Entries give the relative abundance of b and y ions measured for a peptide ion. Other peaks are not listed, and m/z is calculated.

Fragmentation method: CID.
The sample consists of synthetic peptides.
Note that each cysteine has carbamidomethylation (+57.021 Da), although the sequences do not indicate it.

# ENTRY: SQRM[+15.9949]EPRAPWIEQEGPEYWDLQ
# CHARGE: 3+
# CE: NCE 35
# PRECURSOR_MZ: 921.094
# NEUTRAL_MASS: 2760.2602
mass;intensity;assignment
260.121;0.006;b4++
260.160;0.006;y2+
372.199;0.010;b3+
373.169;0.007;b6++
375.187;0.025;y3+
451.219;0.057;b7++
486.738;0.086;b8++
519.234;0.012;b4+
535.264;0.006;b9++
561.267;0.055;y4+
628.304;0.172;b10++
648.277;0.075;b5+
684.846;0.405;b11++
724.330;0.061;y5+
745.330;0.023;b6+
749.367;0.444;b12++
813.396;0.412;b13++
853.373;0.087;y6+
877.918;0.949;b14++
906.428;0.231;b15++
950.425;0.053;y7+
954.955;0.032;b16++
972.468;0.062;b8+
1007.447;0.167;y8+
1019.476;0.519;b17++
1057.503;0.062;y17++
1069.521;0.025;b9+
1101.008;0.870;b18++
1136.490;0.087;y9+
1194.047;0.842;b19++
1251.561;0.979;b20++
1255.600;0.011;b10+
1264.548;0.072;y10+
1273.592;0.032;y20++
1308.103;1.000;b21++
1337.621;0.006;y21++
1368.684;0.003;b11+
1393.591;0.059;y11+
1497.727;0.004;b12+
1506.675;0.024;y12+
1789.807;0.011;y14+
1860.844;0.005;y15+

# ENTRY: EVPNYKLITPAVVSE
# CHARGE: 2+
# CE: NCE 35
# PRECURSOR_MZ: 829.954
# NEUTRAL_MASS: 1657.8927
mass;intensity;assignment
235.092;0.008;y2+
326.171;0.001;b3+
334.161;0.044;y3+
433.229;0.019;y4+
440.214;0.003;b4+
479.274;0.001;b8++
504.266;0.030;y5+
578.324;0.001;b10++
601.319;0.383;y6+
603.277;0.066;b5+
610.350;0.002;y11++
613.843;0.018;b11++
663.377;0.104;b12++
667.372;0.002;y12++
702.367;0.464;y7+
712.911;0.212;b13++
715.898;1.000;y13++
731.372;0.012;b6+
756.427;0.108;b14++
765.432;0.008;y14++
815.451;0.024;y8+
844.456;0.020;b7+
928.535;0.038;y9+
957.540;0.347;b8+
1056.630;0.053;y10+
1058.588;0.323;b9+
1155.641;0.010;b10+
1219.693;0.011;y11+
1226.678;0.023;b11+
1325.746;0.125;b12+
1333.736;0.004;y12+
1424.815;0.036;b13+
1430.789;0.021;y13+
1511.847;0.001;b14+

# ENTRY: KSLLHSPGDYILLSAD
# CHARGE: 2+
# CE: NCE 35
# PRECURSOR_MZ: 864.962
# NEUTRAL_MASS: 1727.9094
mass;intensity;assignment
292.114;0.022;y3+
329.218;0.006;b3+
405.198;0.078;y4+
410.737;0.003;b8++
442.302;0.038;b4+
468.251;0.007;b9++
518.282;0.100;y5+
549.783;0.025;b10++
579.361;0.172;b5+
606.325;0.119;b11++
631.366;0.048;y6+
662.867;0.425;b12++
666.393;0.208;b6+
719.409;0.810;b13++
757.398;0.005;y14++
762.925;1.000;b14++
763.446;1.000;b7+
794.429;0.091;y7+
798.443;0.356;b15++
820.468;0.023;b8+
909.456;0.003;y8+
935.495;0.237;b9+
966.478;0.004;y9+
1063.531;0.219;y10+
1098.558;0.069;b10+
1150.563;0.120;y11+
1211.642;0.304;b11+
1287.622;0.046;y12+
1324.726;0.246;b12+
1400.706;0.013;y13+
1437.810;0.076;b13+
1513.790;0.004;y14+
1524.842;0.003;b14+
1600.822;0.012;y15+

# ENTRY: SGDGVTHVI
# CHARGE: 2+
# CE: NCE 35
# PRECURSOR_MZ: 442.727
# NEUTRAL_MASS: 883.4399
mass;intensity;assignment
132.102;0.051;y1+
145.061;0.096;b2+
231.170;0.052;y2+
235.142;0.075;y4++
260.088;0.247;b3+
284.676;0.014;y5++
313.187;0.032;y6++
317.109;0.084;b4+
327.646;0.019;b7++
368.229;0.197;y3+
370.701;0.167;y7++
377.180;0.167;b8++
399.211;0.075;y8++
416.178;0.529;b5+
469.277;1.000;y4+
517.225;0.046;b6+
568.345;0.139;y5+
625.367;0.363;y6+
654.284;0.077;b7+
740.394;0.211;y7+
753.353;0.260;b8+
797.415;0.023;y8+

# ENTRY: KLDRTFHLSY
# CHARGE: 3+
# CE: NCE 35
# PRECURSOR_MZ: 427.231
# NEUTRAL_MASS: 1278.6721
mass;intensity;assignment
179.110;0.001;b3++
182.081;0.357;y1+
242.186;0.002;b2+
257.161;0.010;b4++
260.132;0.001;y4++
269.113;0.299;y2+
333.666;0.002;y5++
357.213;0.022;b3+
381.219;0.003;b6++
382.197;0.046;y3+
384.190;0.006;y6++
449.748;0.230;b7++
462.240;0.020;y7++
506.290;0.580;b8++
513.314;0.008;b4+
519.256;0.017;y4+
519.754;0.065;y8++
549.806;1.000;b9++
576.296;0.191;y9++
614.362;0.002;b5+
666.325;0.014;y5+
761.430;0.001;b6+
767.372;0.001;y6+
898.489;0.002;b7+

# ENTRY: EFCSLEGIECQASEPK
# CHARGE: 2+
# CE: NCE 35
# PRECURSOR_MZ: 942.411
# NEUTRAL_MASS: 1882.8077
mass;intensity;assignment
277.118;0.003;b2+
373.208;0.051;y3+
437.149;0.034;b3+
460.240;0.133;y4+
524.181;0.010;b4+
531.250;0.113;y9++
531.277;0.113;y5+
559.761;0.004;y10++
624.282;0.012;y11++
637.265;0.083;b5+
659.336;0.080;y6+
680.824;0.013;y12++
724.340;0.006;y13++
766.308;0.198;b6+
804.356;0.196;y14++
819.367;0.391;y7+
823.329;0.061;b7+
877.890;0.024;y15++
936.413;0.007;b8+
948.409;0.320;y8+
1061.493;0.149;y9+
1065.456;0.129;b9+
1118.515;1.000;y10+
1225.486;0.044;b10+
1247.557;0.516;y11+
1353.545;0.055;b11+
1360.641;0.077;y12+
1424.582;0.110;b12+
1447.673;0.107;y13+
1511.614;0.117;b13+
1607.704;0.011;y14+
1640.657;0.305;b14+

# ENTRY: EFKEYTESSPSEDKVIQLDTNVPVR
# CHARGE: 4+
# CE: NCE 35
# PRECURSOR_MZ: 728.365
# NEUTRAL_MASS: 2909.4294
mass;intensity;assignment
274.187;0.005;y2+
277.118;0.005;b2+
292.679;0.009;y5++
343.203;0.028;y6++
349.163;0.005;b5++
371.240;0.234;y3+
400.717;0.024;y7++
405.213;0.006;b3+
457.259;0.028;y8++
461.277;0.009;y12+++
464.208;0.019;b7++
470.309;0.090;y4+
507.724;0.021;b8++
521.288;0.046;y9++
534.256;0.129;b4+
542.633;0.165;y14+++
551.240;0.069;b9++
553.246;0.011;b14+++
571.644;0.010;y15+++
577.830;0.032;y10++
584.352;0.103;y5+
586.269;0.050;b15+++
603.995;0.587;y16+++
627.364;0.086;y11++
643.283;0.117;b11++
662.016;0.096;y18+++
666.649;0.114;b17+++
685.399;0.136;y6+
691.412;0.031;y12++
697.319;0.033;b5+
704.344;0.090;b18+++
707.804;0.035;b12++
742.686;0.026;b19+++
748.925;0.026;y13++
765.318;0.010;b13++
776.369;0.152;b20+++
798.367;0.037;b6+
800.426;0.139;y7+
813.446;0.051;y14++
814.383;0.042;b21+++
829.365;0.036;b14++
856.963;0.111;y15++
878.899;0.106;b15++
879.757;0.046;b23+++
905.489;1.000;y16++
912.780;0.025;b24+++
913.510;0.100;y8+
927.409;0.055;b7+
927.803;0.055;y24+++
935.441;0.122;b16++
949.005;0.064;y17++
999.471;0.152;b17++
1014.441;0.045;b8+
1041.569;0.026;y9+
1056.013;0.036;b18++
1057.042;0.028;y19++
1101.474;0.140;b9+
1107.566;0.006;y20++
1113.526;0.050;b19++
1154.653;0.017;y10+
1164.050;0.005;b20++
1189.098;0.003;y21++
1198.526;0.003;b10+
1221.071;0.020;b21++
1253.619;0.010;y22++
1253.721;0.010;y11+
1270.606;0.003;b22++
1285.558;0.002;b11+
1319.132;0.003;b23++
1529.628;0.001;b13+

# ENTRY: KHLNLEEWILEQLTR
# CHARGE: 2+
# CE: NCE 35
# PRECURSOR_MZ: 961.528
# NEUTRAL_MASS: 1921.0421
mass;intensity;assignment
276.167;0.008;y2+
379.245;0.024;b3+
389.251;0.017;y3+
493.288;0.007;b4+
517.309;0.074;y4+
582.314;0.007;b9++
594.325;0.007;y9++
606.372;0.050;b5+
646.352;0.076;y5+
703.377;0.029;b11++
715.388;0.008;y11++
735.415;0.057;b6+
759.436;0.143;y6+
767.407;0.015;b12++
772.409;0.011;y12++
864.457;0.060;b7+
872.520;0.096;y7+
874.473;0.030;b14++
897.481;1.000;y14++
1050.537;0.028;b8+
1058.599;0.140;y8+
1163.621;0.085;b9+
1187.642;0.146;y9+
1276.705;0.028;b10+
1316.684;0.197;y10+
1405.747;0.052;b11+
1429.769;0.096;y11+
1533.806;0.019;b12+
1543.812;0.178;y12+
1646.890;0.020;b13+
1656.896;0.149;y13+
1747.938;0.030;b14+
1793.954;0.006;y14+

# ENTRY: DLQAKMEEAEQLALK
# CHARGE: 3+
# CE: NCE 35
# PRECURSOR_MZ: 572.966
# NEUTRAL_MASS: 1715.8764
mass;intensity;assignment
229.118;0.087;b2+
260.197;0.076;y2+
286.692;0.004;y5++
331.234;0.068;y3+
344.178;0.004;b6++
351.213;0.016;y6++
357.177;0.052;b3+
386.732;0.062;y7++
408.700;0.025;b7++
428.214;0.039;b4+
444.318;0.074;y4+
451.253;0.016;y8++
473.221;0.075;b8++
508.740;0.112;b9++
515.774;0.036;y9++
556.309;0.068;b5+
581.295;0.009;y10++
637.290;0.081;b11++
645.342;0.066;y11++
680.861;0.590;y12++
687.349;0.024;b6+
693.832;0.178;b12++
701.419;0.187;y6+
729.351;0.324;b13++
744.890;1.000;y13++
772.456;0.109;y7+
785.893;0.320;b14++
816.392;0.040;b7+
901.499;0.050;y8+
945.435;0.055;b8+
1016.472;0.025;b9+
1030.542;0.011;y9+
1145.514;0.008;b10+
1161.582;0.001;y10+
1273.573;0.002;b11+

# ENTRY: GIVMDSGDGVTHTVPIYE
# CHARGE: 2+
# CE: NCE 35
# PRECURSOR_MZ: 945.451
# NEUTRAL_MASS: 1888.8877
mass;intensity;assignment
270.181;0.001;b3+
311.124;0.121;y2+
401.222;0.004;b4+
424.208;0.004;y3+
516.249;0.008;b5+
521.261;0.624;y4+
558.290;0.003;y10++
585.266;0.016;b12++
603.281;0.015;b6+
620.329;0.017;y5+
635.790;0.012;b13++
644.314;0.004;y12++
660.302;0.005;b7+
685.324;0.029;b14++
721.377;0.007;y6+
733.851;0.058;b15++
745.344;0.005;y14++
775.329;0.025;b8+
790.393;0.111;b16++
810.864;0.015;y15++
832.351;0.016;b9+
858.436;0.059;y7+
860.398;0.010;y16++
871.925;0.207;b17++
916.940;0.009;y17++
931.419;0.021;b10+
959.483;0.032;y8+
1032.467;0.021;b11+
1058.552;0.010;y9+
1115.573;0.031;y10+
1169.526;0.017;b12+
1230.600;0.017;y11+
1270.573;0.022;b13+
1287.622;0.018;y12+
1369.642;1.000;b14+
1374.654;0.046;y13+
1466.694;0.002;b15+
1489.681;0.018;y14+
1579.778;0.098;b16+
1620.721;0.010;y15+
1719.789;0.001;y16+

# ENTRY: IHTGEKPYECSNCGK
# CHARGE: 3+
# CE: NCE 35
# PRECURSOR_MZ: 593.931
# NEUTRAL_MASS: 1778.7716
mass;intensity;assignment
204.134;0.016;y2+
205.113;0.012;b4++
251.150;1.000;b2+
269.635;0.002;b5++
352.198;0.125;b3+
363.139;0.011;y6++
364.165;0.034;y3+
382.208;0.004;b7++
409.219;0.007;b4+
463.740;0.023;b8++
478.208;0.030;y4+
509.192;0.009;y8++
528.261;0.076;b9++
538.262;0.026;b5+
557.718;0.274;y9++
565.240;0.089;y5+
608.277;0.012;b10++
621.766;0.161;y10++
651.793;0.007;b11++
666.357;0.035;b6+
686.287;0.029;y11++
708.814;0.012;b12++
725.271;0.171;y6+
763.410;0.002;b7+
788.830;0.028;b13++
854.313;0.065;y7+
926.473;0.007;b8+
1017.376;0.024;y8+
1055.516;0.006;b9+
1114.429;0.184;y9+
1242.524;0.005;y10+
1302.578;0.002;b11+
1371.567;0.001;y11+
1428.588;0.001;y12+